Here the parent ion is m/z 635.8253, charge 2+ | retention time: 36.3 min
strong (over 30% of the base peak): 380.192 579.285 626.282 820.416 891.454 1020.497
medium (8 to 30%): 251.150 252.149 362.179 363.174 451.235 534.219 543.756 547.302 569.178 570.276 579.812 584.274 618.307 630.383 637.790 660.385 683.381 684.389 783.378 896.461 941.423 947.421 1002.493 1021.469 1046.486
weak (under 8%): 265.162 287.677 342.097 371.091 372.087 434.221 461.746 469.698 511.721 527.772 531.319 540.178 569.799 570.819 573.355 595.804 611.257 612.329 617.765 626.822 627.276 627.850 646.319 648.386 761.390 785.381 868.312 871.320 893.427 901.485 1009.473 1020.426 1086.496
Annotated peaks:
y(4): 434.221
y(5): 547.302
y(6): 660.385
y(7): 820.416
y(8): 891.454
y(9): 1020.497
y(10)²⁺: 579.285
b(2): 251.150
b(3): 380.192
b(4): 451.235
b(5): 611.257
y(9)-H2O: 1002.493
y(10)-H2O²⁺: 570.276
b(3)-H2O: 362.179
parent-H2O²⁺: 626.822
Candidate: LHEAC(cam)LLAMGR
ID confidence: 99%
Formula: C53H91N17O15S2; Bond coverage: 7 of 10; Neutral mass: 1269.636 Da; Order not shown by the fragments: A8-R11

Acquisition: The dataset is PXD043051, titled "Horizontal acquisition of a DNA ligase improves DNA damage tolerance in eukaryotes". Sampled organism(s): Adineta vaga. Conditions of this sample: material: whole animal soluble protein extract. The peptides result from digestion with trypsin. Note that the instrument was timsTOF Pro.